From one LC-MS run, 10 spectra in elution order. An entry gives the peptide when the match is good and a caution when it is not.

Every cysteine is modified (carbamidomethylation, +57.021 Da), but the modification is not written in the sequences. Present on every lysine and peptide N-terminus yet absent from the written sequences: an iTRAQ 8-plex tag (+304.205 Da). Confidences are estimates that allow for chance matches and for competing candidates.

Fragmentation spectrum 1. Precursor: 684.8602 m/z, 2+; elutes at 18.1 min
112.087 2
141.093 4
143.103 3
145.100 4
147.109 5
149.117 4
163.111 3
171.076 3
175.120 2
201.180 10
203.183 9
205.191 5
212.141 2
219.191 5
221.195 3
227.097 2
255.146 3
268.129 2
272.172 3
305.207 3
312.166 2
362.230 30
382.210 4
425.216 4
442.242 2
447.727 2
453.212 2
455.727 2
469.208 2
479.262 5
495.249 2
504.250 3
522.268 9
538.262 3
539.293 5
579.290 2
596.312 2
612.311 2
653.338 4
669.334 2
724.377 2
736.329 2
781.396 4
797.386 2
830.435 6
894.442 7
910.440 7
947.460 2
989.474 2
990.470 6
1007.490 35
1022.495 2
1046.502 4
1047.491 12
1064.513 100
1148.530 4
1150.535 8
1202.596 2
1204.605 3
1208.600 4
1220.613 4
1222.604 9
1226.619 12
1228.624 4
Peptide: GP(ox)P(ox)GAGGPP(ox)GPR
Est. probability: 75%
Other possibilities: another sequence or form (confidence 25%)
What each peak is: 112.087 is imm. R-17, 175.120 is y_1, 255.146 is y_2-17, 268.129 is int GPP(ox), 272.172 is y_2, 312.166 is y_3-17, 362.230 is b_1, 425.216 is y_4-17, 442.242 is y_4, 447.727 is y_10^2, 453.212 is int P(ox)GAGGP, 469.208 is int P(ox)P(ox)GAGG, 504.250 is y_11^2, 522.268 is y_5-17, 539.293 is y_5, 579.290 is y_6-17, 596.312 is y_6, 653.338 is y_7, 724.377 is y_8, 781.396 is y_9, 830.435 is b_7, 894.442 is y_10, 990.470 is y_11-17, 1007.490 is y_11

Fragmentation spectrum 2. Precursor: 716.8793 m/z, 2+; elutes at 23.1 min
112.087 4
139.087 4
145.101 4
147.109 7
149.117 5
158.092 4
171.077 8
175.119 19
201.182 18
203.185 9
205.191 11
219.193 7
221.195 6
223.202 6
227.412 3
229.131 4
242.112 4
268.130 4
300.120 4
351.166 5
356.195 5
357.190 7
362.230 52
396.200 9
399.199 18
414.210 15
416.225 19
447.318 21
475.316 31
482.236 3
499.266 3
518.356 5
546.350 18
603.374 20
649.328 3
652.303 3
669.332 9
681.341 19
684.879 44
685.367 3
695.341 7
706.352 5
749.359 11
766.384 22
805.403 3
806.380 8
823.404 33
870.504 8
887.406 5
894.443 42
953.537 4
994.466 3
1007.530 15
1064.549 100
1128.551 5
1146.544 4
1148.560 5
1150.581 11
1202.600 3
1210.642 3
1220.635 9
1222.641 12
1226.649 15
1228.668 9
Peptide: GLAGPP(ox)GM(ox)P(ox)GAR
Est. probability: 65%
Other possibilities: another sequence or form (confidence 35%)
What each peak is: 112.087 is imm. R-17, 158.092 is y_1-17, 175.119 is y_1, 229.131 is y_2-17, 242.112 is int P(ox)GA, 268.130 is int GPP(ox), 362.230 is b_1, 399.199 is y_4-17, 416.225 is y_4, 447.318 is a_2, 475.316 is b_2, 518.356 is a_3, 546.350 is b_3, 603.374 is b_4, 669.332 is y_7-64, 684.879 is prec-64^2, 766.384 is y_8-64, 823.404 is y_9-64, 870.504 is b_7, 887.406 is y_9, 894.443 is y_10-64, 953.537 is b_8-64, 1007.530 is y_11-64

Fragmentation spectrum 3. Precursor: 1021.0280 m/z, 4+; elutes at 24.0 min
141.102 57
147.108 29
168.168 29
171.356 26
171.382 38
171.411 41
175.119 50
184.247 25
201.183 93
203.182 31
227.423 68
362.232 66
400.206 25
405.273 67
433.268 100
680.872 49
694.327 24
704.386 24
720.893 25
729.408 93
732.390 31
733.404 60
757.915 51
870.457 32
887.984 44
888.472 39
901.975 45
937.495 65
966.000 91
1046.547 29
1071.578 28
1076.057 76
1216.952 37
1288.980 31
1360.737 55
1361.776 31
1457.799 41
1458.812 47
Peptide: GAP(ox)GEKGEGGPP(ox)GAAGPP(ox)GGSGPAGPP(ox)GP(ox)QGVKGER
Est. probability: 30%
Other possibilities: another sequence or form (confidence 70%)
What each peak is: 175.119 is y_1, 362.232 is b_1, 405.273 is a_2, 433.268 is b_2, 680.872 is y_10^2, 704.386 is b_9^2, 720.893 is y_11-17^2, 729.408 is y_11^2, 732.390 is b_5, 757.915 is y_12^2, 870.457 is y_15^2, 901.975 is b_14^2, 937.495 is b_15^2, 966.000 is b_16^2, 1076.057 is y_20^2, 1216.952 is y_34^3, 1360.737 is y_10, 1457.799 is y_11, 1458.812 is y_11 13C

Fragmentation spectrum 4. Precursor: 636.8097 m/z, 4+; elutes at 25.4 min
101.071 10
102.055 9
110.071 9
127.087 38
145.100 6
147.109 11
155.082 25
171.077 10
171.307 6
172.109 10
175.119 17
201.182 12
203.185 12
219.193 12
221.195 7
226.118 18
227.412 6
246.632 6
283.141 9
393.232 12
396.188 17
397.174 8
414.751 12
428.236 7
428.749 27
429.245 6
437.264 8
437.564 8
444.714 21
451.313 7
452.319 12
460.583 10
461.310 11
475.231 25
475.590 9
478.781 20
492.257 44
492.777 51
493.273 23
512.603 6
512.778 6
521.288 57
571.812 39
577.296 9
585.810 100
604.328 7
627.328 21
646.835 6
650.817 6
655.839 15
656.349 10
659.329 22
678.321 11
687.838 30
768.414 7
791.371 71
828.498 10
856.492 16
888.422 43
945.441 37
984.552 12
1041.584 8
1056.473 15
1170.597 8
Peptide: RGPP(ox)GAQGEM(ox)GPQGPP(ox)GEP(ox)GFR
Est. probability: 70%
Other possibilities: another sequence or form (confidence 30%)
What each peak is: 101.071 is imm. Q, 102.055 is imm. E, 127.087 is int GP-28, 155.082 is int GP, 171.077 is int P(ox)G, 175.119 is y_1, 226.118 is int PQ, 246.632 is y_4^2, 283.141 is int GPQ, 393.232 is b_5^2, 396.188 is y_7^2, 397.174 is int PP(ox)GE, 428.749 is b_6^2, 444.714 is y_8^2, 461.310 is b_1, 475.231 is y_4-17, 492.257 is y_4, 492.777 is b_7^2, 512.778 is b_8-17^2, 521.288 is b_8^2, 577.296 is b_9-17^2, 585.810 is b_9^2, 650.817 is b_10-17^2, 659.329 is b_10^2, 678.321 is y_6, 687.838 is b_11^2, 791.371 is y_7, 828.498 is a_6, 856.492 is b_6, 888.422 is y_8, 945.441 is y_9, 984.552 is b_7, 1041.584 is b_8, 1056.473 is y_10-17

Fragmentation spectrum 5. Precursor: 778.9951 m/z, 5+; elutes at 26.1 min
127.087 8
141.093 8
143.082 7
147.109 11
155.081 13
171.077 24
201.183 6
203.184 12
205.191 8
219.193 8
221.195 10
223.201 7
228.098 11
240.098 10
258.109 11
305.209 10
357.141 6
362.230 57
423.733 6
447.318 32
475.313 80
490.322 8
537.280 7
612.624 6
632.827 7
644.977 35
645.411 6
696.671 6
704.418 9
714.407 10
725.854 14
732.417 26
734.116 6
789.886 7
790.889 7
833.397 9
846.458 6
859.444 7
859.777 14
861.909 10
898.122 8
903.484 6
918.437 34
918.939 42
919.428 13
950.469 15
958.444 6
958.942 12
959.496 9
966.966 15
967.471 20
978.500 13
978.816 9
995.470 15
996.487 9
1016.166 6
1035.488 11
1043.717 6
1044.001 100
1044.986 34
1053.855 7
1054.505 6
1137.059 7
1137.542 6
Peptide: GIP(ox)GSP(ox)GGPGSDGKPGPP(ox)GSQGETGRP(ox)GPP(ox)GSPGPR
Est. probability: 15%
Other possibilities: GIP(ox)GSP(ox)GGPGSDGKPGPP(ox)GSQGETGRP(ox)GPPGSP(ox)GPR (confidence 15%); another sequence or form (confidence 70%)
Positional isomers that this scan does not fully resolve.
What each peak is under the best match: 127.087 is int GP-28, 143.082 is int P(ox)G-28, 155.081 is int GP, 171.077 is int P(ox)G, 228.098 is int P(ox)GG, 240.098 is int P(ox)GS-18, 258.109 is int P(ox)GS, 357.141 is int PGSD, 362.230 is b_1, 447.318 is a_2, 475.313 is b_2, 612.624 is y_19^3, 632.827 is y_13^2, 644.977 is y_20^3, 704.418 is a_5, 714.407 is b_5-18, 725.854 is y_15^2, 732.417 is b_5, 789.886 is y_16^2, 833.397 is y_17^2, 846.458 is int PGSDGK, 859.444 is y_24^3, 859.777 is y_24^3 13C, 861.909 is y_18^2, 918.437 is y_19^2, 918.939 is y_19^2 13C, 950.469 is y_10, 958.444 is y_20-17^2, 958.942 is y_20-17^2 13C, 959.496 is b_8, 966.966 is y_20^2, 967.471 is y_20^2 13C, 995.470 is y_21^2, 1016.166 is y_30^3, 1035.488 is y_22-17^2, 1044.001 is y_22^2, 1053.855 is y_31^3

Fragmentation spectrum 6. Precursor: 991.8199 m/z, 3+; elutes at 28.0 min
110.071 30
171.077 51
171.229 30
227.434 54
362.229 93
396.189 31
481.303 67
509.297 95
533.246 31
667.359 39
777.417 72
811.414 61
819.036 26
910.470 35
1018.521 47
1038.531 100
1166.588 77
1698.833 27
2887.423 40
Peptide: GFPGNP(ox)GAP(ox)GSP(ox)GPAGHQGAVGSP(ox)GPAGPR
Est. probability: 30%
Other possibilities: another sequence or form (confidence 70%)
What each peak is: 110.071 is imm. H, 171.077 is int P(ox)G, 362.229 is b_1, 396.189 is int P(ox)GPAG, 481.303 is a_2, 509.297 is b_2, 533.246 is int P(ox)GPAGH, 667.359 is y_7, 777.417 is b_5, 811.414 is y_9, 910.470 is y_10, 1018.521 is b_8, 1038.531 is y_12, 1166.588 is y_13, 1698.833 is y_19

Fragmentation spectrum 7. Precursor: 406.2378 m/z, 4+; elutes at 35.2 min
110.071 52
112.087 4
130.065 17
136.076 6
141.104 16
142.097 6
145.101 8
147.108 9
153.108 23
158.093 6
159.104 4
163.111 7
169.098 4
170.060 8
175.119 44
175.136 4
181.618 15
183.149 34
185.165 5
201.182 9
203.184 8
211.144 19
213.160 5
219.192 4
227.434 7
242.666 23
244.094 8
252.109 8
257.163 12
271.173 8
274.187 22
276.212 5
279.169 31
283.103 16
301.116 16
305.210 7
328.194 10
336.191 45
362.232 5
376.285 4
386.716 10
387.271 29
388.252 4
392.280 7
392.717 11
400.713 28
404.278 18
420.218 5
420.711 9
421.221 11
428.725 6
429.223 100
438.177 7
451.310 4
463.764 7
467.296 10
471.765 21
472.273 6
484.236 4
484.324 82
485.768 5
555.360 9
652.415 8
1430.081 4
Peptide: VH(ox)NEGLPAPIVR
Est. probability: 70%
Other possibilities: another sequence or form (confidence 30%)
What each peak is: 110.071 is imm. H, 112.087 is imm. R-17, 141.104 is int PA-28, 158.093 is y_1-17, 169.098 is int PA, 175.119 is y_1, 183.149 is int LP-28, 185.165 is int IV-28, 211.144 is int LP, 213.160 is int IV, 242.666 is y_4^2, 244.094 is int NE, 257.163 is y_2-17, 274.187 is y_2, 279.169 is b_2^2, 283.103 is int NEG-18, 301.116 is int NEG, 305.210 is tag ion, 336.191 is b_3^2, 376.285 is a_1, 387.271 is y_3, 400.713 is b_4^2, 404.278 is b_1, 420.218 is b_5-18^2, 420.711 is b_5-17^2, 429.223 is b_5^2, 467.296 is y_4-17, 484.324 is y_4, 485.768 is b_6^2, 555.360 is y_5, 652.415 is y_6

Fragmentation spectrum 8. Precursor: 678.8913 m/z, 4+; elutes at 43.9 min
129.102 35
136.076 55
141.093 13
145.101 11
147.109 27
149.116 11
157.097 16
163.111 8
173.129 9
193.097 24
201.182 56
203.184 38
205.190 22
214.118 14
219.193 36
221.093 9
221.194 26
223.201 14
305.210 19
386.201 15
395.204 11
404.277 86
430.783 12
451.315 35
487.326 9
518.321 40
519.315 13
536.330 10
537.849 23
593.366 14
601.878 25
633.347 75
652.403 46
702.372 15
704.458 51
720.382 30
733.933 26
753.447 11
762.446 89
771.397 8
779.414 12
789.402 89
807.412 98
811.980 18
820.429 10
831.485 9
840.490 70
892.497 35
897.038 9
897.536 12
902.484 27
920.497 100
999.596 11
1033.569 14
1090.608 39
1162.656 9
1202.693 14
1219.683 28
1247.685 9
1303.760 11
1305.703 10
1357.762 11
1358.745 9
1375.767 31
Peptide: VNN(deam)SSLIGVGYTQTLRPGVK
Est. probability: 85%
Other possibilities: VN(deam)NSSLIGVGYTQTLRPGVK (confidence 15%)
Positional isomers that this scan does not fully resolve.
What each peak is under the best match: 129.102 is int GV-28, 136.076 is imm. Y, 157.097 is int GV, 193.097 is int GY-28, 214.118 is int GVG, 221.093 is int GY, 305.210 is tag ion, 404.277 is b_1, 430.783 is y_5^2, 451.315 is y_1, 487.326 is y_6^2, 518.321 is b_2, 537.849 is y_7^2, 593.366 is y_8-17^2, 601.878 is y_8^2, 633.347 is b_3, 652.403 is y_9^2, 702.372 is b_4-18, 704.458 is y_4, 720.382 is b_4, 733.933 is y_10^2, 762.446 is y_11^2, 779.414 is a_5, 789.402 is b_5-18, 807.412 is b_5, 811.980 is y_12^2, 831.485 is y_13-18^2, 840.490 is y_13^2, 892.497 is a_6, 897.038 is y_14^2, 897.536 is y_14^2 13C, 902.484 is b_6-18, 920.497 is b_6, 1090.608 is b_8

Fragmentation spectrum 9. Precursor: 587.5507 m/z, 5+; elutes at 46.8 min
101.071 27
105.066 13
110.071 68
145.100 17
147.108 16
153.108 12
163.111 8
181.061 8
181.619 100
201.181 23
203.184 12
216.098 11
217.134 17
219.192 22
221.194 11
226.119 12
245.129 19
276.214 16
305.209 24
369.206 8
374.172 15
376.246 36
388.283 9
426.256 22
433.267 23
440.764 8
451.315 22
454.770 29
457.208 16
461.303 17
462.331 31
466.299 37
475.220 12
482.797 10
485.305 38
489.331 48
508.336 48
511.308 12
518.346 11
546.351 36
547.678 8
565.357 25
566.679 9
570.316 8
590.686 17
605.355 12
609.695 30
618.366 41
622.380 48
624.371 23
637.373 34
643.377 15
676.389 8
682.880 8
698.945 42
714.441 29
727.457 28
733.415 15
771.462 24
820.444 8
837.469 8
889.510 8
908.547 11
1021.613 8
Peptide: unknown

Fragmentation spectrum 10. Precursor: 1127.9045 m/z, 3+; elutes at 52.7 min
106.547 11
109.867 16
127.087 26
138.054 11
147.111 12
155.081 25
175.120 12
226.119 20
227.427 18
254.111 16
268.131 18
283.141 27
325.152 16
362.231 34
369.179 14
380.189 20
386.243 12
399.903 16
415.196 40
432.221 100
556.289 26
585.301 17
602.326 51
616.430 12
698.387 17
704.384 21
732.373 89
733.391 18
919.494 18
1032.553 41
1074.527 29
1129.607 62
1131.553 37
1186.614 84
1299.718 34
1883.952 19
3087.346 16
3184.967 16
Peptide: GPSGEP(ox)GTAGPP(ox)GTPGPQGFLGPP(ox)GFLGLP(ox)GSR
Est. probability: 20%
Other possibilities: GPSGEP(ox)GTAGPPGTP(ox)GPQGFLGPP(ox)GFLGLP(ox)GSR (confidence 20%); another sequence or form (confidence 60%)
Positional isomers that this scan does not fully resolve.
What each peak is under the best match: 127.087 is int GP-28, 155.081 is int GP, 175.120 is y_1, 226.119 is int PQ, 268.131 is int GPP(ox), 283.141 is int GPQ, 325.152 is int GPP(ox)G, 362.231 is b_1, 369.179 is int PP(ox)GT, 380.189 is int PGPQ, 415.196 is y_4-17, 432.221 is y_4, 556.289 is y_11-18^2, 585.301 is y_6-17, 602.326 is y_6, 698.387 is y_7-17, 704.384 is a_5, 732.373 is b_5, 919.494 is y_9, 1032.553 is y_10, 1074.527 is b_9, 1129.607 is y_11, 1131.553 is b_10, 1186.614 is y_12, 1299.718 is y_13

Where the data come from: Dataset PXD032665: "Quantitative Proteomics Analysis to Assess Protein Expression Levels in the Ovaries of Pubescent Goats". The sample was prepared from Capra hircus. Conditions of this sample: strain: Anhui white goat; material: ovary; itraq mix: prepubertal and pubertal ovaries. Enzymatic digestion was performed using trypsin. Acquisition instrument: Q Exactive HF.